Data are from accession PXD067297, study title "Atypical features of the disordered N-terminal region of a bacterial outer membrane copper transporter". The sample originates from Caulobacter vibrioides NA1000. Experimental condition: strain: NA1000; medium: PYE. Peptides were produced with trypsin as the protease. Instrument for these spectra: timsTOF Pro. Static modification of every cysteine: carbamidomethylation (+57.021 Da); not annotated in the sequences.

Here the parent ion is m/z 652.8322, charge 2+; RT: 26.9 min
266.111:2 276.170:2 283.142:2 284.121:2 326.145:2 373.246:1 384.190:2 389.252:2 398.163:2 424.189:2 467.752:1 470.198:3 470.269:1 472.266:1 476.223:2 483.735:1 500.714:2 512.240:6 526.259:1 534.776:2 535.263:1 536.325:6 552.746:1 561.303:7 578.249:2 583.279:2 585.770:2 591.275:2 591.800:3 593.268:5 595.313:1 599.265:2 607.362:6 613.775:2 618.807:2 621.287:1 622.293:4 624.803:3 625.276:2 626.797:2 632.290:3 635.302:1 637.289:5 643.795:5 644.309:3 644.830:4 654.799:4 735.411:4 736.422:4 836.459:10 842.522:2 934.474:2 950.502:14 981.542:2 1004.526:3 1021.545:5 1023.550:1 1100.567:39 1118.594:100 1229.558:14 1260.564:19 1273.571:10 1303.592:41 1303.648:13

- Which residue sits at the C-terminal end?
  Arginine, i.e. R.

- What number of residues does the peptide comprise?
  Its length is 12 residues.

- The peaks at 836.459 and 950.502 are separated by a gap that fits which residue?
  For a gap of 114.043, the match is asparagine (N), with residue mass 114.043.

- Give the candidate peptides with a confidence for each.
  DAPANTQAFLTR
Probability correct: 0.99

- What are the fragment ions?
  b3-H2O	266.111
y2	276.170
int. PAN	283.142
b3	284.121
int. PANT	384.190
y3	389.252
y4	536.325
int. PANTQA	583.279
y11²⁺	595.313
y5	607.362
precursor-NH3²⁺	644.309
y6	735.411
y7	836.459
y8	950.502
y9-NH3	1004.526
y9	1021.545
y10-H2O	1100.567
y10	1118.594

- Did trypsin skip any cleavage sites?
  No missed sites.

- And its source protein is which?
  Thiol:disulfide interchange protein tlpA (CCNA_03788, A0A0H3CED5), residues 101 to 112.